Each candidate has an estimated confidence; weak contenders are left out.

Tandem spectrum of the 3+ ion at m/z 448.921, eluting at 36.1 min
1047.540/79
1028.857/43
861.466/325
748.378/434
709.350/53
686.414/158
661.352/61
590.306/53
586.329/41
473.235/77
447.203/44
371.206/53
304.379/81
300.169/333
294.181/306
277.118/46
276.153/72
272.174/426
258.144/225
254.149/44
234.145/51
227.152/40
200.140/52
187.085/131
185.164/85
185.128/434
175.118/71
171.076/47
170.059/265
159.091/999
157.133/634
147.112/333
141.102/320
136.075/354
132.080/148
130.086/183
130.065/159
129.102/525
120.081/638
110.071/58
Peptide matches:
1. IALWLSAAKDEK	firm
Modified residues: none
Backbone bonds with an ion: 8 of 11
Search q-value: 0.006
Precursor neutral mass: 1343.741 Da
Order not shown by the fragments: I1-A2, A8-D10
Annotation:
1047.540/79 (y9)
1028.857/43 (unknown)
861.466/325 (y8)
748.378/434 (y7)
709.350/53 (unknown)
686.414/158 (unknown)
661.352/61 (y6)
590.306/53 (y5)
586.329/41 (unknown)
473.235/77 (unknown)
447.203/44 (unknown)
371.206/53 (internal ALW)
304.379/81 (unknown)
300.169/333 (internal LW)
294.181/306 (unknown)
277.118/46 (unknown)
276.153/72 (y2)
272.174/426 (internal LW-CO)
258.144/225 (y2-H2O)
254.149/44 (unknown)
234.145/51 (unknown)
227.152/40 (unknown)
200.140/52 (internal AK)
187.085/131 (unknown)
185.164/85 (unknown)
185.128/434 (b2)
175.118/71 (unknown)
171.076/47 (unknown)
170.059/265 (unknown)
159.091/999 (imm. W)
157.133/634 (a2)
147.112/333 (y1)
141.102/320 (unknown)
136.075/354 (unknown)
132.080/148 (unknown)
130.086/183 (y1-NH3)
130.065/159 (unknown)
129.102/525 (y1-H2O)
120.081/638 (unknown)
110.071/58 (unknown)

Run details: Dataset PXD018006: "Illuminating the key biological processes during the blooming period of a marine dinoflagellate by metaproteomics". Taxon: Prorocentrum donghaiense. Sample details: material: cells (field phytoplankton); setting: coastal sea, dinoflagellate bloom area; extract: tryptic peptides, high-pH reversed-phase fraction. Proteins were subjected to digestion with trypsin. Acquisition details: instrument Q Exactive HF, fragmentation HCD.